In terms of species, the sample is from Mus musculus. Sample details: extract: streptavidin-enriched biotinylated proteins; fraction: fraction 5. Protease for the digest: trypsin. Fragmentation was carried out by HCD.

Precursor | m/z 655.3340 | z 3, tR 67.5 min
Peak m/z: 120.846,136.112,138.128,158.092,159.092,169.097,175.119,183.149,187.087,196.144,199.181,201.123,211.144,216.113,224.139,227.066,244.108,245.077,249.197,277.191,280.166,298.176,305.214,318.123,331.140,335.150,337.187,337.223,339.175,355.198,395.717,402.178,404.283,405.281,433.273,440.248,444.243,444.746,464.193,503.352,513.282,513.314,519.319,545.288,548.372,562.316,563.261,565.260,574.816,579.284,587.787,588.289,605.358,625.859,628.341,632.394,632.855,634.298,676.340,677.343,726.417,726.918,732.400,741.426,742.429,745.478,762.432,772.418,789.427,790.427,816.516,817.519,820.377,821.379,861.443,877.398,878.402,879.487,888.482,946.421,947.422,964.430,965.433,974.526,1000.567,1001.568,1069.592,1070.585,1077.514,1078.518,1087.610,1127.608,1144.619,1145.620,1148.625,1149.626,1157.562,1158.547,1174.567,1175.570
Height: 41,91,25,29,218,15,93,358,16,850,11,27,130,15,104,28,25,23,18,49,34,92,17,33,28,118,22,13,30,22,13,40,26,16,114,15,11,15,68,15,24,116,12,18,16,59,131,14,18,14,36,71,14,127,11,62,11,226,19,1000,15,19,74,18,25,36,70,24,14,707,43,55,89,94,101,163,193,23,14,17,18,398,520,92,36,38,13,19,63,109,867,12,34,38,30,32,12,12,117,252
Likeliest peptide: (tmtpro)-QEDIPISGWAVEC(cam)R, probability 99%
Mods: a TMTpro tag on the N-terminus and carbamidomethylation on C13
Chemical formula: C79[13C]7H135N21[15N]2O27S
Theoretical neutral mass: 1962.9794 Da
Share of listed intensity explained: 52%
From protein: Propionyl-CoA carboxylase alpha chain, mitochondrial (Pcca, Q91ZA3)
Location: 382-395
Taxon: Mus musculus
Neutral mass: 1962.980 Da
Order not shown by the fragments: none
Peak annotations: 175.119 [y1] | 335.150 [y2] | 464.193 [y3] | 563.261 [y4] | 634.298 [y5] | 820.377 [y6] | 877.398 [y7] | 964.430 [y8] | 1077.514 [y9] | 1174.567 [y10] | 587.787 [y10++] | 433.273 [b1] | 562.316 [b2] | 677.343 [b3] | 790.427 [b4] | 1000.567 [b6] | 1144.619 [b8] | 158.092 [y1-NH3] | 318.123 [y2-NH3] | 402.178 [y6-NH3++] | 946.421 [y8-H2O] | 545.288 [b2-NH3] | 772.418 [b4-H2O] | 1069.592 [b7-H2O] | 405.281 [a1] | 762.432 [a4] | 183.149 [IP-CO internal] | 201.123 [IS internal] | 211.144 [IP internal] | 216.113 [GW-CO internal] | 227.066 [ED-H2O internal] | 244.108 [GW internal] | 245.077 [ED internal] | 280.166 [PIS-H2O internal] | 298.176 [PIS internal] | 331.140 [SGW internal] | 355.198 [PISG internal] | 159.092 [Imm-W] | 305.214 [cleaved tag] | 821.379 [y6 isotope] | 947.422 [y8-H2O isotope] | 1001.568 [b6 isotope] | 1145.620 [b8 isotope]